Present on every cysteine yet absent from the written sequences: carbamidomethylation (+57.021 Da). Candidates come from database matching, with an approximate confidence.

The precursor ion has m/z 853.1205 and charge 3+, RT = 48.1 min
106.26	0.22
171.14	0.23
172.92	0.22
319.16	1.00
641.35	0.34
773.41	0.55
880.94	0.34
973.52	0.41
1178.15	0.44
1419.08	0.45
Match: VDSTTVPLVGLLEEMTVNQLVGDK, 60%
Matched peaks:
319.16: y3
773.41: y7
973.52: y9

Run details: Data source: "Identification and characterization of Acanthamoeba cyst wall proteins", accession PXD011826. Taxon: Acanthamoeba castellanii str. Neff. Cysts bead-beaten, cyst walls purified on Percoll gradient and membrane filtration, reduced, alkylated, trypsin or chymotrypsin digestion; C18 nanoUPLC, 2-40% ACN gradient 40 or 90 min, Q Exactive or Q Exactive HF, data-dependent. Sample conditions: strain: Neff; material: purified mature cyst walls. Digest: trypsin.